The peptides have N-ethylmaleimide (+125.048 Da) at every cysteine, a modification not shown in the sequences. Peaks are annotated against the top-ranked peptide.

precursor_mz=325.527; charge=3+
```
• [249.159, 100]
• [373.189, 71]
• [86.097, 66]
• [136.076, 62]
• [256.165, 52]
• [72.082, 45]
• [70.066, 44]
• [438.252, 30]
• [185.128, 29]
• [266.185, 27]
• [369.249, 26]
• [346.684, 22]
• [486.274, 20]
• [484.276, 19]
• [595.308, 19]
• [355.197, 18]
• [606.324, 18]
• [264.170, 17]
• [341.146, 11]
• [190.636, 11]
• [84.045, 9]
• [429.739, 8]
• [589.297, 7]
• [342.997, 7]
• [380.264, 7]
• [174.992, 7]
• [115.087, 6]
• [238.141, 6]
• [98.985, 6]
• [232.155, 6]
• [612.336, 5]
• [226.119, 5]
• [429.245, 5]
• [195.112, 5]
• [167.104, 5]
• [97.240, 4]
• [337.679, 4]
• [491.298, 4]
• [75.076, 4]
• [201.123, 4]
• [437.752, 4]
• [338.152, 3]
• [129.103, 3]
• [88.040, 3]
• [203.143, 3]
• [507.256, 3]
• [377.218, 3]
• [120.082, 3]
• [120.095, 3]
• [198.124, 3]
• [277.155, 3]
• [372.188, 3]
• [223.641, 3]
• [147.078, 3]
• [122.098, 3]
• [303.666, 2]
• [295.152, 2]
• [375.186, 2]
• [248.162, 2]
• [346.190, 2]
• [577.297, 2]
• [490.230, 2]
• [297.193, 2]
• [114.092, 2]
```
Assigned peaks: [(70.066, "Imm-P"), (72.082, "Imm-V"), (84.045, "Imm-Q-NH3"), (86.097, "Imm-L/I"), (88.040, "Imm-D"), (185.128, "y1"), (198.124, "int(PQ-CO)"), (226.119, "int(PQ)"), (249.159, "b2-NH3"), (256.165, "y2"), (264.170, "int(R[Label:13C(6)15N(4)]P)"), (266.185, "b2"), (295.152, "b5-NH3^2"), (303.666, "b5^2"), (341.146, "int(PQD)"), (346.190, "y6-H2O^2"), (346.684, "y6-NH3^2"), (355.197, "y6^2"), (369.249, "y3"), (429.245, "y7-H2O^2"), (429.739, "y7-NH3^2"), (438.252, "y7^2"), (484.276, "y4"), (491.298, "b4"), (507.256, "int(R[Label:13C(6)15N(4)]PQD)"), (589.297, "b5-NH3"), (595.308, "y5-NH3"), (606.324, "b5"), (612.336, "y5")]
Call: VR[Label:13C(6)15N(4)]PQDLAR[Label:13C(6)15N(4)], 0.99
Theoretical neutral mass: 973.5572 Da
Intensity explained: 68%
Source protein: Signal recognition particle subunit SRP68 (Srp68, Q9VSS2)
Position in protein: 392-399
Taxon: Drosophila melanogaster
Neutral mass: 973.559 Da
Residues whose order the peaks leave open: none

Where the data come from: The biological source of the sample is Drosophila melanogaster. Experimental condition: strain: S2R+; material: cells; silac mix: Hakai knockdown (heavy) vs lacZ control knockdown (light), forward. The peptides result from digestion with trypsin. Acquisition: HCD on Q Exactive Plus.